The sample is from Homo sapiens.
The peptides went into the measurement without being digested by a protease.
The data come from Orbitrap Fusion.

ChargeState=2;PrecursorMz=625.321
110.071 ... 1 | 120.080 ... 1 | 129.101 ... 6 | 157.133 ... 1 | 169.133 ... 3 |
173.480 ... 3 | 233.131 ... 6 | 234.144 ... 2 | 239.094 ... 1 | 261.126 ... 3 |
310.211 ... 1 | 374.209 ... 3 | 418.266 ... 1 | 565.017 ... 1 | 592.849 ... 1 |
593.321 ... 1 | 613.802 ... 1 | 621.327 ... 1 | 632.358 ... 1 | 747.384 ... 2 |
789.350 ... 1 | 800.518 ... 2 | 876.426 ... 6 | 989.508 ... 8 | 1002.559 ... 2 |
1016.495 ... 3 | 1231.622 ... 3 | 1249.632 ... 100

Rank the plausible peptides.
M[Oxidation]LIEDVDALKS
Confidence: 0.99

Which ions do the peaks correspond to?
a2 at 233.131, y2 at 234.144, b2 at 261.126, b3-CH4SO at 310.211, b3 at 374.209, y4 at 418.266, parent-CH4SO++ at 593.321, y6 at 632.358, y7 at 747.384, y8 at 876.426, y9 at 989.508, b9 at 1016.495, parent at 1249.632

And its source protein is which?
RNA-binding protein 27 (RBM27, Q9P2N5), residues 1 to 11.